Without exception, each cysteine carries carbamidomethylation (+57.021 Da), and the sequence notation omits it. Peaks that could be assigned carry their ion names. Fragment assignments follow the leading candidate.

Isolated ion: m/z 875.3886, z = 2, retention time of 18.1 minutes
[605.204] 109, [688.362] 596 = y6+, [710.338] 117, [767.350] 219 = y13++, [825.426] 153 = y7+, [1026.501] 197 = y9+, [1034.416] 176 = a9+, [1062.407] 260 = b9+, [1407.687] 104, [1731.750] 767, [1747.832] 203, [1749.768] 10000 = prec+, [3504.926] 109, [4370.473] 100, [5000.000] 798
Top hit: TDDQYTSNHPSSLER
Probability correct: 90%
Alternative assignments: -
Mods: none
Error: +1.4 ppm
Explained intensity: 83%
Backbone bonds with an ion: 4 of 14
Neutral mass: 1748.763 Da
Residues whose order the peaks leave open: T1-D2, D3-T6, S7-N8, P10-R15

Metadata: Species sampled: Adineta vaga. The proteins were cleaved with trypsin. Run on timsTOF Pro.